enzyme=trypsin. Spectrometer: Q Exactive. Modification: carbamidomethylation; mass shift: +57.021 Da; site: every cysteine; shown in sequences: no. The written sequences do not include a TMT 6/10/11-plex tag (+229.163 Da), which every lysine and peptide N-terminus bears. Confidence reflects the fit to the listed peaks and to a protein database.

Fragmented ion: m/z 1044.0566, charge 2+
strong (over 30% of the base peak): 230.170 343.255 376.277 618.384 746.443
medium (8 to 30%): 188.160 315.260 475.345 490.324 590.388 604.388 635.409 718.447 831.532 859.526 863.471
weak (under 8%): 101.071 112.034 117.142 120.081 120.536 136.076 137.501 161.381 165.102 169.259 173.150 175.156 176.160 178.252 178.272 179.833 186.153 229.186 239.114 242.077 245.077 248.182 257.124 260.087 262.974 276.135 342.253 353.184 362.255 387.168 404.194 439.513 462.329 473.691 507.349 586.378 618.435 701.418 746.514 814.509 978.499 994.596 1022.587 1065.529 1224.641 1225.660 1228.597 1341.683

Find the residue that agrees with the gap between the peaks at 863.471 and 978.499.
The residue mass of aspartate (D) is 115.027, which matches the gap of 115.028.

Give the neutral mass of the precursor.
Applying (m/z − 1.00728) × 2 yields 2086.099 Da.

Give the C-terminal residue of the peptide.
K (lysine).

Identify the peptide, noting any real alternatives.
LFQQIYSDGSDEVK
Confidence in the match: high

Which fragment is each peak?
101.071: imm. Q; 120.081: imm. F; 136.076: imm. Y; 230.170: whole tag; 242.077: int. SDG-H2O; 245.077: int. DE; 257.124: int. QQ; 260.087: int. SDG; 276.135: int. FQ; 315.260: a1; 343.255: b1; 376.277: y1; 404.194: int. FQQ; 462.329: a2; 475.345: y2; 490.324: b2; 586.378: y3-H2O; 590.388: a3; 604.388: y3; 618.384: b3; 718.447: a4; 746.443: b4; 831.532: a5; 859.526: b5; 863.471: y6; 978.499: y7; 994.596: a6; 1022.587: b6; 1065.529: y8; 1224.641: b8; 1228.597: y9; 1341.683: y10

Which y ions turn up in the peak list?
y1, y2, y3, y6, y7, y8, y9 and y10.

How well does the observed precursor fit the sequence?
Error in ppm: -0.1 (calculated m/z 1044.0567).